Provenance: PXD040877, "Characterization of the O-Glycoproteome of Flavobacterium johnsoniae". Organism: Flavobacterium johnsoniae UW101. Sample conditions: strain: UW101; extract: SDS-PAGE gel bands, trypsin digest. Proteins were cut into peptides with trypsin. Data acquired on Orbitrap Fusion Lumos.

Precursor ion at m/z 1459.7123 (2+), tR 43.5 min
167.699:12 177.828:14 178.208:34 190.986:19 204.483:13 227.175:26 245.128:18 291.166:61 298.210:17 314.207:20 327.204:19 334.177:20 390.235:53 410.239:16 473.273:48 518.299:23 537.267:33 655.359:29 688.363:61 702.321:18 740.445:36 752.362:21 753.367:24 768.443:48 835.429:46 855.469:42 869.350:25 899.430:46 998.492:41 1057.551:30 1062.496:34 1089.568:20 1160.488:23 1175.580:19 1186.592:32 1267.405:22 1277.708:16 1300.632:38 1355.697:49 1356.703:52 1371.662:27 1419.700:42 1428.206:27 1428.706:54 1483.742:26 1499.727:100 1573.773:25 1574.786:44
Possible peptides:
1) IILGYAHSW(+15.99)ENAGAPFLYFSQM(+15.99)VGSK: 90%
Mods: oxidation on W9 and oxidation on M22
Molecular formula: C136H196N32O38S
Calculated mass: 2917.4109 Da
Intensity explained: 69%
Backbone bonds with an ion: 16 of 25
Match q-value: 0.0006
Protein match: Chitinase ChiA (chiA, A5FB63)
Residues: 1143-1168
Interpreted peaks: 227.18 (b2); 245.13 (PF internal); 291.17 (y3); 334.18 (LGY internal); 390.24 (y4); 473.27 (y5-CH4SO); 537.27 (y5); 688.36 (y7-CH4SO); 740.45 (a7); 752.36 (y7); 768.44 (b7); 835.43 (y8-CH4SO); 855.47 (b8); 899.43 (y8); 998.49 (y9-CH4SO); 1057.55 (b9); 1062.50 (y9); 1175.58 (y10); 1186.59 (b10); 1300.63 (b11); 1355.70 (y12-CH4SO); 1356.70 (y12-CH4SO 13C); 1371.66 (b12); 1419.70 (y12); 1428.71 (b13); 1499.73 (b14)